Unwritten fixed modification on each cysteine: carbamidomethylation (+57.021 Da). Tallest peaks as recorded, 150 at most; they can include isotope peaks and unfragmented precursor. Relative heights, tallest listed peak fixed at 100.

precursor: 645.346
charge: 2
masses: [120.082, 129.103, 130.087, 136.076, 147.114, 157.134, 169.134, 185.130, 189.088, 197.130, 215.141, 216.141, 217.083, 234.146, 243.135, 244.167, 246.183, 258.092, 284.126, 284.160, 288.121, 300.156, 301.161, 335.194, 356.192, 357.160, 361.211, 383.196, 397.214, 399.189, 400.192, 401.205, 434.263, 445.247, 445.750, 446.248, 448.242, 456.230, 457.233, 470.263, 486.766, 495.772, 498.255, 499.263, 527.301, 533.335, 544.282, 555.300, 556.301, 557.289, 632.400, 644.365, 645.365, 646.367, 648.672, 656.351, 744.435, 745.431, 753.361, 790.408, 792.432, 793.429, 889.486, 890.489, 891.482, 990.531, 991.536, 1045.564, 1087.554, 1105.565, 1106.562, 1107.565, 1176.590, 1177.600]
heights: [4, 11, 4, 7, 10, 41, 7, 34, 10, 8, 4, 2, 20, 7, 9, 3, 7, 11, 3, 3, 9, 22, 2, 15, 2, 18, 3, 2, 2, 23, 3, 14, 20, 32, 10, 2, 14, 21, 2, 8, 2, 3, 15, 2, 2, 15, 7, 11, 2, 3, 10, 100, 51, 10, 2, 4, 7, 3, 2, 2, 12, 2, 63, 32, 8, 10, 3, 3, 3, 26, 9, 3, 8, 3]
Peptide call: LADTPCVVVTSK [99%]
Modified residues: only the fixed ones
Chemical formula: C55H96N14O19S
Calculated mass: 1288.6697 Da
Matched intensity: 66%
Cleavages seen: 11 of 11
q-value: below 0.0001
Residues whose order the peaks leave open: none
Ions assigned: y1-H2O (129.103), y1-NH3 (130.087), y1 (147.114), a2 (157.134), b2 (185.130), internal TS (189.088), internal DT (217.083), y2 (234.146), internal PC (258.092), internal ADT (288.121), b3 (300.156), b3 13C (301.161), y3 (335.194), internal PCV (357.160), b4-H2O (383.196), b4 (401.205), y4 (434.263), y8²⁺ (445.247), y8²⁺ 13C (445.750), y8²⁺ 13C2 (446.248), internal PCVV (456.230), internal PCVV 13C (457.233), a5 (470.263), y9-H2O²⁺ (486.766), y9²⁺ (495.772), b5 (498.255), b5 13C (499.263), y5 (533.335), y10-H2O²⁺ (544.282), internal PCVVV (555.300), internal PCVVV 13C (556.301), y6 (632.400), internal PCVVVT (656.351), y7 (792.432), y7 13C (793.429), y8 (889.486), y8 13C (890.489), y9 (990.531), y9 13C (991.536), y10-H2O (1087.554), y10 (1105.565), y10 13C (1106.562), y10 13C2 (1107.565), y11 (1176.590), y11 13C (1177.600)

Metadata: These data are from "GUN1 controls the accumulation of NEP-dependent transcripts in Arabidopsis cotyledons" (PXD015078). Sample species: Arabidopsis thaliana. Recorded for this sample: strain: Col-0; genotype: wild type; material: seedlings (cotyledons); treatment: lincomycin; time: 6 days after sowing; extract: soluble protein fraction. Digestion was done with trypsin. Instrument used: Q Exactive.